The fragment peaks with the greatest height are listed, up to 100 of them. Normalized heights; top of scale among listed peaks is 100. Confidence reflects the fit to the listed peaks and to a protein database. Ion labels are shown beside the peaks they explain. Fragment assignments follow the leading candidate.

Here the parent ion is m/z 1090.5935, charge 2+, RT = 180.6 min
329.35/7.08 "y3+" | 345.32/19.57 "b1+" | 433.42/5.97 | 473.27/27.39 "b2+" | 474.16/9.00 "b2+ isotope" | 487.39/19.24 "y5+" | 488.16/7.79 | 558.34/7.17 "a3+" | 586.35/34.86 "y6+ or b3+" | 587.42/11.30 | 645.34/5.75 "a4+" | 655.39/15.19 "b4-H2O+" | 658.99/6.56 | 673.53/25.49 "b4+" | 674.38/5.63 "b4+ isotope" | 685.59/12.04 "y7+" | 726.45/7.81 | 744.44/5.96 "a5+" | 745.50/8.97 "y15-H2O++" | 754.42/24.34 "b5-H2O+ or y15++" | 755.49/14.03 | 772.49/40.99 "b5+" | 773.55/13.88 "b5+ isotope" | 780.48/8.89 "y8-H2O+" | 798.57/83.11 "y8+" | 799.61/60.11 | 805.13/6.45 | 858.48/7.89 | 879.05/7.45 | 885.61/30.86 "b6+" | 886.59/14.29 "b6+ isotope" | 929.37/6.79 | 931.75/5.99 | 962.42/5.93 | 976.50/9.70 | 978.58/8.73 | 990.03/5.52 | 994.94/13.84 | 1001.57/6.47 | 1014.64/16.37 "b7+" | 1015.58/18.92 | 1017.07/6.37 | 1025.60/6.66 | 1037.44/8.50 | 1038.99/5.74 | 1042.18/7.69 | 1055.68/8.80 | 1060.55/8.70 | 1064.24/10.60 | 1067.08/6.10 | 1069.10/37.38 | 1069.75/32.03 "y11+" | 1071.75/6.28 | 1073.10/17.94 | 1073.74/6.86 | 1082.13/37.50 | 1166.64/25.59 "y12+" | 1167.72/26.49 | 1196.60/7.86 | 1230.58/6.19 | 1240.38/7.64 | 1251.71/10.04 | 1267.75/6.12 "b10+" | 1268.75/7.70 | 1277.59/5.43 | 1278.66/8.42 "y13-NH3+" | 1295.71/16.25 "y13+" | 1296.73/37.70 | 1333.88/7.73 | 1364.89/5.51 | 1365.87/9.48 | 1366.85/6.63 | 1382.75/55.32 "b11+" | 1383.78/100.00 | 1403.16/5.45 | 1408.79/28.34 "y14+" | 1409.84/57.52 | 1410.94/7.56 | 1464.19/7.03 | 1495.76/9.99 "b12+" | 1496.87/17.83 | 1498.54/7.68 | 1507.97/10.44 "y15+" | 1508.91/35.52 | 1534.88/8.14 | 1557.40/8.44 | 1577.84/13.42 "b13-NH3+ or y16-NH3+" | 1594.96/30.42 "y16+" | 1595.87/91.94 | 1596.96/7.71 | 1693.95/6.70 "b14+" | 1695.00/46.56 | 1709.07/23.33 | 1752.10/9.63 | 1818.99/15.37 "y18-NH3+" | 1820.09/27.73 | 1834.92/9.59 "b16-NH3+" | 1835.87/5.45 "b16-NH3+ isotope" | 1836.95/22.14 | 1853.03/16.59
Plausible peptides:
#1 [TMT6plex]-DQLSVLEN[Ammonia-loss]GVDIVVGTPGR	90%
Precursor error: +1.7 ppm | Backbone bonds with an ion: 13 of 18 | Source protein: ATP-dependent RNA helicase DDX1 (DDX1, Q92499) | Protein positions: 331-349 | Protein's organism: Homo sapiens | Residues whose order the peaks leave open: G9-V10, G15-T16, P17-R19

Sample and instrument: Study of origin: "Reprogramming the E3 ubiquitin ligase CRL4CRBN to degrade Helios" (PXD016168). Sample from Homo sapiens. The proteins were cleaved with trypsin. Run on Orbitrap Fusion Lumos, fragmented with CID. MS2 resolution: low (0.5 m/z tolerance).